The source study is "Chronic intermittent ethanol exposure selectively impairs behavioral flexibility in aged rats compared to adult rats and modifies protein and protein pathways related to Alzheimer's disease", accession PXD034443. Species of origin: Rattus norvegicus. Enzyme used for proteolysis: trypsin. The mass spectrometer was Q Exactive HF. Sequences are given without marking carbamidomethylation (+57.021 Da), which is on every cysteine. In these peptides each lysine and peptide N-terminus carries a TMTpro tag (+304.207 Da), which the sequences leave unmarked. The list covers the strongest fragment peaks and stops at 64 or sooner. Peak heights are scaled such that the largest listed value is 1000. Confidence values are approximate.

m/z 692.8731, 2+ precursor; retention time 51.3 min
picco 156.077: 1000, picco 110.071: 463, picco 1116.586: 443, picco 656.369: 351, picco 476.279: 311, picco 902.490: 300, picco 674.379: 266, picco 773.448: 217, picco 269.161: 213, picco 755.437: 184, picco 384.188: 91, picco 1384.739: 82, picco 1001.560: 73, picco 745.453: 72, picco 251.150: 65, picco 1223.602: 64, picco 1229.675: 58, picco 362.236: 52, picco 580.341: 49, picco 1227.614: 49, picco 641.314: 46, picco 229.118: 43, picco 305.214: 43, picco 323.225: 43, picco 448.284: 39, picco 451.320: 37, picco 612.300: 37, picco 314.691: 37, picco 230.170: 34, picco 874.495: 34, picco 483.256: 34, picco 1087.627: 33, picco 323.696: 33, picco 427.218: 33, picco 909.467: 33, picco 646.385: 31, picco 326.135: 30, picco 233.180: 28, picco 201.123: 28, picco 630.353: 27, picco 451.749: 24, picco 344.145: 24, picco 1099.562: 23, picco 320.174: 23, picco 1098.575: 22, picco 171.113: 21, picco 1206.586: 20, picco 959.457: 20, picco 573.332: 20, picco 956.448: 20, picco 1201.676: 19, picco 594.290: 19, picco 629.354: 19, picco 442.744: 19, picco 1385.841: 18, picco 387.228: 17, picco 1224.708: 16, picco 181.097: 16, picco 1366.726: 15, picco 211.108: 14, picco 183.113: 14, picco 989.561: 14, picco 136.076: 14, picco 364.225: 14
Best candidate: GNPTVEVDLH - 99%
Precursor error: -0.2 ppm
Bonds covered: 9 of 9
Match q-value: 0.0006
Precursor neutral mass: 1383.732 Da
Specificity: one end was not made by the enzyme
Order not shown by the fragments: none
Fragment matches: 156.077 y1, 110.071 immonium H, 1116.586 b8, 656.369 b4-H2O, 476.279 b2, 902.490 b6, 674.379 b4, 773.448 b5, 269.161 y2, 755.437 b5-H2O, 384.188 y3, 1384.739 p, 1001.560 b7, 745.453 a5, 251.150 y2-H2O, 1229.675 b9, 362.236 b1, 641.314 int PTVEVD, 229.118 int VE, 305.214 whole tag, 448.284 a2, 612.300 y5, 874.495 a6, 483.256 y4, 427.218 int PTVE, 909.467 y8, 646.385 a4, 326.135 int EVD-H2O, 201.123 int TV, 344.145 int EVD, 1099.562 b8-NH3, 1098.575 b8-H2O, 573.332 b3, 1201.676 a9, 594.290 y5-H2O, 211.108 int VE-H2O, 183.113 int TV-H2O